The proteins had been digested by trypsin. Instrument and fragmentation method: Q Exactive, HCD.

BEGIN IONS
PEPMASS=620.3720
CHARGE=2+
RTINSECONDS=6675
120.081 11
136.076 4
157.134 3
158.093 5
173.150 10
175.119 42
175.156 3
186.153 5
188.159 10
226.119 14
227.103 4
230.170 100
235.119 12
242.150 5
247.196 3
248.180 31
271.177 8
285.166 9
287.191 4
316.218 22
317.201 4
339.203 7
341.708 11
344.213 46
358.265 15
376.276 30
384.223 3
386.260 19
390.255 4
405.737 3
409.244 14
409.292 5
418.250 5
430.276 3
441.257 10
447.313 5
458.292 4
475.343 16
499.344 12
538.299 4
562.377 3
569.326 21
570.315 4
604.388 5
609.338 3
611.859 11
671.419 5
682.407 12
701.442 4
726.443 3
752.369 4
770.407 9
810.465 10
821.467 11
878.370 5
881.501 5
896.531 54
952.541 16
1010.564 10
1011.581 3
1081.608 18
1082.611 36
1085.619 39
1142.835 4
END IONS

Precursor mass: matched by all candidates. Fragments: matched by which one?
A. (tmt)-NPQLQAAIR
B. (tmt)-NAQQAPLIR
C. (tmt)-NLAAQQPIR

The answer is A. The number of matched b and y ions is 10 for A, 4 for B and 4 for C.

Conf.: 99%
Marked peaks: y1 at 175.119, y4 at 430.276, y6 at 671.419, y8 at 896.531, b1 at 344.213, b3 at 569.326, b4 at 682.407, b5 at 810.465, b6 at 881.501, b7 at 952.541, y1-17 at 158.093, y2-17 at 271.177, a1 at 316.218, prec-17^2 at 611.859, internal PQL at 339.203, internal LQAA at 384.223, internal PQLQA at 538.299, internal PQLQAA at 609.338, tag ion at 230.170